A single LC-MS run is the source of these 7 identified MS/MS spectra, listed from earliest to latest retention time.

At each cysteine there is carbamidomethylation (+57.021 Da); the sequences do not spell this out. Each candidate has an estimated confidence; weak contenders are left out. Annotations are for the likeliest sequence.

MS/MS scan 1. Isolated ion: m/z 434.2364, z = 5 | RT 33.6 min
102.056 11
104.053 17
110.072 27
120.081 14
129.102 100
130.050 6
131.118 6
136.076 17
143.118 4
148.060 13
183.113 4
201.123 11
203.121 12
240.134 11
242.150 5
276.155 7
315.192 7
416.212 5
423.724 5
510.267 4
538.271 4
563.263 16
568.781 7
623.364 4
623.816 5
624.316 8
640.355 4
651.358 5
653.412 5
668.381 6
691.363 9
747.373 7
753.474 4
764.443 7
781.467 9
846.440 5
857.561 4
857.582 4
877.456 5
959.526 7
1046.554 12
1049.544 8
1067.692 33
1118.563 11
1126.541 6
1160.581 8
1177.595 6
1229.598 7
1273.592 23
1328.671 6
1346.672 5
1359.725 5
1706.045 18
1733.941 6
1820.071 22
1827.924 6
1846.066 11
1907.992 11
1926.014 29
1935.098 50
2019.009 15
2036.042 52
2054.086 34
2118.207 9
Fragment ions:
148.060: y1
276.155: y2
563.263: y5
691.363: y6
877.456: y8
568.781: y11 2+
1273.592: y12
1926.014: y18
2054.086: y19
242.150: b2
668.381: b6
781.467: b7
130.050: y1-H2O
1907.992: y18-H2O
2036.042: y19-H2O
651.358: b6-NH3
764.443: b7-NH3
1359.725: b13-H2O
753.474: a7
416.212: internal KSAE
102.056: imm. E
110.072: imm. H
Call: IQVGRNIIHGSDSVKSAEKE (secure, 99%)
Monoisotopic mass: 2166.1393 Da | Cleavages seen: 11 of 19 | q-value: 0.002 | Protein's organism: Mus musculus | Neutral mass: 2166.146 Da

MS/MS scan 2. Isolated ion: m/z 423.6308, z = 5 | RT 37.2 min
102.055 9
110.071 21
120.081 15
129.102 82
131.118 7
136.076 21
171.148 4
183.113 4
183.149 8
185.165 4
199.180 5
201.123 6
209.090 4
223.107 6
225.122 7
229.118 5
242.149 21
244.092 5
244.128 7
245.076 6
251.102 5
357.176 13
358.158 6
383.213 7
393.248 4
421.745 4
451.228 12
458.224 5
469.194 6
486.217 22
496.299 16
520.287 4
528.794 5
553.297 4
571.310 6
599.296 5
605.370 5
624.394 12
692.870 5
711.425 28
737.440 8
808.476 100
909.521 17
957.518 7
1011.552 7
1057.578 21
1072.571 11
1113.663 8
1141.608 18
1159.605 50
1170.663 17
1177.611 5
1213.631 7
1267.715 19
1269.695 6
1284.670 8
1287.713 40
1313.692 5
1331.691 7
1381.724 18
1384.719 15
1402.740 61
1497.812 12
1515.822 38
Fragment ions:
383.213: y3
496.299: y4
624.394: y5
711.425: y6
808.476: y7
909.521: y8
1159.605: y10
1287.713: y11
1402.740: y12
1515.822: y13
242.149: b2
357.176: b3
486.217: b4
599.296: b5
1141.608: y10-H2O
571.310: y10-H2O 2+
1269.695: y11-H2O
1384.719: y12-H2O
692.870: y12-H2O 2+
1497.812: y13-H2O
225.122: b2-NH3
469.194: b4-NH3
458.224: a4
201.123: internal ID-CO
223.107: internal SY-CO
229.118: internal ID
244.092: internal QD
244.128: internal DK
245.076: internal DE
251.102: internal SY
358.158: internal DEI
102.055: imm. E
110.071: imm. H
136.076: imm. Y
Call: LQDEIIDKSYTPSKIRHA (secure, 99%)
Monoisotopic mass: 2113.1168 Da | Cleavages seen: 13 of 17 | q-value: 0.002 | Protein's organism: Mus musculus | Neutral mass: 2113.118 Da

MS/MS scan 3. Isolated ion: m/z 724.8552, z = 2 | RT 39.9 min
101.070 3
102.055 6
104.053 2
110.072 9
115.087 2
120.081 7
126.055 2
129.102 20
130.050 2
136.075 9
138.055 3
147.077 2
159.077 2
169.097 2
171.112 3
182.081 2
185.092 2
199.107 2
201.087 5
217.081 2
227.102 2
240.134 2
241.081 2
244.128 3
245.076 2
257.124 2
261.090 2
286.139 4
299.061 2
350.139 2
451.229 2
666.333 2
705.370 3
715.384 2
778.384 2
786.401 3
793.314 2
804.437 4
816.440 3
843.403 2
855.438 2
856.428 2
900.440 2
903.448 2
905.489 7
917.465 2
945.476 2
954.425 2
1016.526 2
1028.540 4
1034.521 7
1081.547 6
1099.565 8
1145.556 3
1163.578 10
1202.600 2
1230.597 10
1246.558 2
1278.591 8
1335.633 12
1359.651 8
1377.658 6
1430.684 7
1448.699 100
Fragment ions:
350.139: y3
705.370: y6
804.437: y7
905.489: y8
1034.521: y9
1163.578: y10
1278.591: y11
1335.633: y12
171.112: b2
286.139: b3
900.440: b8
1028.540: b9
1099.565: b10
1230.597: b11
1359.651: b12
201.087: y2-H2O
1016.526: y9-H2O
1145.556: y10-H2O
1081.547: b10-H2O
1448.699: prec
102.055: imm. E
104.053: imm. M
Call: LGDEETVRKAMEA (secure, 99%)
Monoisotopic mass: 1447.6977 Da | Cleavages seen: 12 of 12 | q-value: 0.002 | Neutral mass: 1447.696 Da

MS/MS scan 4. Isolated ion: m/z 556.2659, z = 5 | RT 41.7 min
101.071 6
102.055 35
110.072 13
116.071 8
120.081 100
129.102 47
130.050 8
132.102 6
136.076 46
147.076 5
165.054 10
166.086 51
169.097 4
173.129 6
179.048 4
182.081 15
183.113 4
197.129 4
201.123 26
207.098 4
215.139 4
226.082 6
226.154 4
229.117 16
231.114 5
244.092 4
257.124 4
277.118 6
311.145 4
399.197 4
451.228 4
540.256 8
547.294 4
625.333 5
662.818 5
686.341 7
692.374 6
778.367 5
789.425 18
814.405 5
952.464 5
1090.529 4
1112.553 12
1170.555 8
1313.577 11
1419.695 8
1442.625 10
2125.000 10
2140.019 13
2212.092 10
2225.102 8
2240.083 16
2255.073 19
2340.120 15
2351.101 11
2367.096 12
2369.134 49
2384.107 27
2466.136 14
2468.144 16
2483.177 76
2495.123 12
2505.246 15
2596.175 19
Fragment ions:
166.086: y1
229.117: b2
778.367: b6
1313.577: b10
1442.625: b11
2240.083: b18
2369.134: b19
2483.177: b20
277.118: y2-H2O
1090.529: y9-H2O
2351.101: b19-H2O
2466.136: b20-NH3
201.123: a2
2212.092: a18
226.082: internal EN-H2O
244.092: internal EN
102.055: imm. E
120.081: imm. F
136.076: imm. Y
Call: VEEYRTKYEDEINKRTNAENEF (probable, 90%)
Monoisotopic mass: 2776.2940 Da | Cleavages seen: 8 of 21 | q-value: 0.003 | Protein's organism: Mus musculus | Neutral mass: 2776.293 Da

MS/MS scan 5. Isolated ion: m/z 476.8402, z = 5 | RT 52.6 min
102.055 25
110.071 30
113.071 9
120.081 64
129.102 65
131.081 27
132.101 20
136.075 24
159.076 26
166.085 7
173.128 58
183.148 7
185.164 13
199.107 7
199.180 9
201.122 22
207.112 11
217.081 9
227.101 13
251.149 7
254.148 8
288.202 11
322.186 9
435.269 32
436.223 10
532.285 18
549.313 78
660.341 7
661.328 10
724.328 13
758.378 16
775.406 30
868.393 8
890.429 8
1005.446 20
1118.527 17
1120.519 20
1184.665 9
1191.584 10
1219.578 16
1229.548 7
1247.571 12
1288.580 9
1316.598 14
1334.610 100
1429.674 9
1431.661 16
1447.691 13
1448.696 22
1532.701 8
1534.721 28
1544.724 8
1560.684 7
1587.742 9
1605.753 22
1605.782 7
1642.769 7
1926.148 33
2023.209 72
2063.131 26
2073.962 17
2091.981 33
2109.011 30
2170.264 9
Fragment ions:
132.101: y1
288.202: y2
435.269: y3
549.313: y4
775.406: y6
890.429: y7
2109.011: y17
159.076: b2
532.285: y4-NH3
660.341: y5-H2O
661.328: y5-NH3
758.378: y6-NH3
2091.981: y17-NH3
254.148: b3-H2O
1587.742: b14-H2O
131.081: a2
102.055: imm. E
110.071: imm. H
120.081: imm. F
Call: ASLSELHCDKLHVDPENFRL (probable, 90%)
Monoisotopic mass: 2379.1641 Da | Cleavages seen: 8 of 19 | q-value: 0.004 | Neutral mass: 2379.165 Da

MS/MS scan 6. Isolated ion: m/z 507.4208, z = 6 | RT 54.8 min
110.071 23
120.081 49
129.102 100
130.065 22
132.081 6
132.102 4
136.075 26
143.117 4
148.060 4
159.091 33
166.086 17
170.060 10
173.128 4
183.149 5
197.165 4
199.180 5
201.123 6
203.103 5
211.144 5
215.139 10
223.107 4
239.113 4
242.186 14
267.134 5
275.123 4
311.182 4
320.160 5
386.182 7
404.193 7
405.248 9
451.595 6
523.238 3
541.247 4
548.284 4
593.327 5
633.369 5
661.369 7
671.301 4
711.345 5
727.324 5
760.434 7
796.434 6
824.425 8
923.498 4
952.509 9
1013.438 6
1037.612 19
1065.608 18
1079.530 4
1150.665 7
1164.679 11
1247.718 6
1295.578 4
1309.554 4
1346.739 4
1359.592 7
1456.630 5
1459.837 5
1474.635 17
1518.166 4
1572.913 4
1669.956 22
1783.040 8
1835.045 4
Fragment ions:
166.086: y1
267.134: y2
404.193: y3
541.247: y4
727.324: y5
1359.592: y10
1474.635: y11
242.186: b2
405.248: b3
1164.679: b10
633.369: b11 2+
386.182: y3-H2O
523.238: y4-H2O
1079.530: y8-H2O
671.301: y10-H2O 2+
1456.630: y11-H2O
1247.718: b11-H2O
183.149: internal PI-CO
211.144: internal PI
215.139: internal IT
239.113: internal HT
275.123: internal HH
110.071: imm. H
120.081: imm. F
136.075: imm. Y
159.091: imm. W
Call: LKYPIEHGIITNWDDM[Oxidation]EKIWHHTF (probable, 90%)
Monoisotopic mass: 3038.4749 Da | Cleavages seen: 11 of 23 | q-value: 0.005 | Neutral mass: 3038.481 Da

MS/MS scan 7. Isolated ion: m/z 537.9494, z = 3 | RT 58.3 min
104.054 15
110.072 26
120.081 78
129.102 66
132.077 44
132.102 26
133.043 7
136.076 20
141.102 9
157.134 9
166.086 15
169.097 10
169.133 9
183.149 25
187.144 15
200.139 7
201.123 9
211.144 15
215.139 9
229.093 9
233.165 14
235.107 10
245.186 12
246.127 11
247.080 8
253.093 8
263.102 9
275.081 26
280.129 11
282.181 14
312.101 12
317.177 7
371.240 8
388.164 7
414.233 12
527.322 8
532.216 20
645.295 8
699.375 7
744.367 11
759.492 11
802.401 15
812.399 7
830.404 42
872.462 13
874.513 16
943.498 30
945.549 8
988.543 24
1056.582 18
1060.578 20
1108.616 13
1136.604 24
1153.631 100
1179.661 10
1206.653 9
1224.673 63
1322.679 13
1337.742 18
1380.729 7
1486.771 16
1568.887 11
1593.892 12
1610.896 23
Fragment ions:
166.086: y1
280.129: y2
532.216: y4
645.295: y5
744.367: y6
872.462: y7
943.498: y8
1056.582: y9
1153.631: y10
1224.673: y11
275.081: b2
388.164: b3
263.102: y2-NH3
1136.604: y10-NH3
1206.653: y11-H2O
141.102: internal AP-CO
169.097: internal AP
183.149: internal PL-CO
200.139: internal AK
211.144: internal PL
253.093: internal HD
282.181: internal LAP
110.072: imm. H
120.081: imm. F
133.043: imm. C(cam)
Call: NCLAPLAKVIHDNF (secure, 99%)
Monoisotopic mass: 1610.8239 Da | Cleavages seen: 11 of 13 | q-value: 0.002 | Neutral mass: 1610.826 Da

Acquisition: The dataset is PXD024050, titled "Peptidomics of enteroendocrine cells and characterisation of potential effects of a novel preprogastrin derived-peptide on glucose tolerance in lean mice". Material from Mus musculus was analysed. Sample preparation did not include digestion with a protease. Instrument used: Q Exactive.